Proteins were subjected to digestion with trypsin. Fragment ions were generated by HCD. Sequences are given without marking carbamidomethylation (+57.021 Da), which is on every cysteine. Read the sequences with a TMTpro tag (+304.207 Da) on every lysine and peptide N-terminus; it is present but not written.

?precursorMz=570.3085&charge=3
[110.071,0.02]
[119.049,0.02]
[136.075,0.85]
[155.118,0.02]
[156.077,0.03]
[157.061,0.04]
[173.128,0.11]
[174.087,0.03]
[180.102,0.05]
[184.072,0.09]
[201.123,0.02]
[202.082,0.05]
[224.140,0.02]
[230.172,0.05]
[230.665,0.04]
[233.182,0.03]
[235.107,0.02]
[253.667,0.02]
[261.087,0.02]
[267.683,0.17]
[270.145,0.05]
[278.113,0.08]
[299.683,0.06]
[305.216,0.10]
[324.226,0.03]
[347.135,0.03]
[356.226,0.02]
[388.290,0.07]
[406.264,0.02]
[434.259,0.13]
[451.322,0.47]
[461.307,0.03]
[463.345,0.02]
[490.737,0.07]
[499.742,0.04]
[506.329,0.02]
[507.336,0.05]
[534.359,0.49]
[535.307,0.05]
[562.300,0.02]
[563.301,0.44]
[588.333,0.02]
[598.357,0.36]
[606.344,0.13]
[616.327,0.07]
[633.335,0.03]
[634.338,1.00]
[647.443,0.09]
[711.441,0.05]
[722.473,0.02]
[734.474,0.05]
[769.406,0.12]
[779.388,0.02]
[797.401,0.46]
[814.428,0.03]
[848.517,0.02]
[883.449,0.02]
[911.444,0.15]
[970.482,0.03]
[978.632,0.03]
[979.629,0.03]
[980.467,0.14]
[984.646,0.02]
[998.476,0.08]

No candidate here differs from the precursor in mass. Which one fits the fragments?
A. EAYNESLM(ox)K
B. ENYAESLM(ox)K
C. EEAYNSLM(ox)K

(C)
Matched fragment ions of the b and y series: 8 for A, 8 for B and 11 for C.

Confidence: firm, 99%
Matched peaks: 136.075: imm. Y, 173.128: internal SL-CO, 174.087: internal NS-CO, 184.072: internal NS-H2O, 201.123: internal SL, 202.082: internal NS, 235.107: internal AY, 267.683: y2-CH4SO++, 278.113: internal YN, 299.683: y2++, 305.216: tag ion, 324.226: y3-CH4SO++, 356.226: y3++, 406.264: a1, 434.259: b1, 451.322: y1, 534.359: y2-CH4SO, 535.307: a2, 563.301: b2, 598.357: y2, 606.344: a3, 616.327: b3-H2O, 634.338: b3, 647.443: y3-CH4SO, 711.441: y3, 734.474: y4-CH4SO, 769.406: a4, 779.388: b4-H2O, 797.401: b4, 848.517: y5-CH4SO, 883.449: a5, 911.444: b5, 970.482: a6, 980.467: b6-H2O, 998.476: b6